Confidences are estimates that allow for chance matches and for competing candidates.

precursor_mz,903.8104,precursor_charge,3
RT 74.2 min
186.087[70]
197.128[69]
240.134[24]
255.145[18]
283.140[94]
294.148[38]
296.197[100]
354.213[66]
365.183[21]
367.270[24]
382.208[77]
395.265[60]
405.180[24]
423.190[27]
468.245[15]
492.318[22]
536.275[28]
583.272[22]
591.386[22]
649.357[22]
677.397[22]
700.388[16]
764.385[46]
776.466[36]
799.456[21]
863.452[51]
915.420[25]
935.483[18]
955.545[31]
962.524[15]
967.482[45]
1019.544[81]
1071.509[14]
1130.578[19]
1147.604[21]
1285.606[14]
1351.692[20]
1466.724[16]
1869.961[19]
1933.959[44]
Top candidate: ANPVPVVVPIGAEDGFQGVVDLLEM(+15.99)K
ID confidence: very strong, 99%
Other possibilities: none close
Mods: oxidation on M25; Calculated mass: 2708.4095 Da; Mass error: -0.0 ppm; Share of listed intensity explained: 93%; Bond coverage: 16 of 25; Protein match: Elongation factor G (fusA, Q0K611); Residues: 164-189; Protein's organism: Cupriavidus necator; Measured neutral mass: 2708.409 Da; Order taken from the database: A1-N2, P5-V7, P9-E13, G15-F16, M25-K26
Fragment matches:
  186.087 b2
  197.128 internal PV
  255.145 a3
  283.140 b3
  294.148 y2
  296.197 internal VPV
  354.213 a4
  365.183 b4-NH3
  382.208 b4
  395.265 internal VPVV
  405.180 y3-H2O
  423.190 y3
  468.245 internal PIGAE
  492.318 internal PVPVV
  536.275 y4
  583.272 internal PIGAED
  591.386 internal PVPVVV
  649.357 y5
  677.397 b7
  700.388 y6-CH4SO
  764.385 y6
  776.466 b8
  799.456 y7-CH4SO
  863.452 y7
  935.483 y18-CH4SO 2+
  955.545 y9-CH4SO
  962.524 y8
  967.482 y18 2+
  1019.544 y9
  1130.578 y10-NH3
  1147.604 y10
  1351.692 y12
  1466.724 y13
  1869.961 y18-CH4SO
  1933.959 y18

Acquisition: Taxon: Cupriavidus necator H16. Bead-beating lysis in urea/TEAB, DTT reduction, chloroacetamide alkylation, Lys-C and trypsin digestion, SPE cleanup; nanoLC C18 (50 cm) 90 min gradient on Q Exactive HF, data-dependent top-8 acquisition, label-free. Conditions of this sample: strain: H16 (DSM 428); genome: GCA_000009285.2; material: whole cells; setting: chemostat steady state; medium: minimal medium, ammonium limitation (fructose carbon source); dilution rate: 0.20 per hour. Peptides were produced with trypsin as the protease. The instrument was Q Exactive HF, and the fragmentation method was HCD.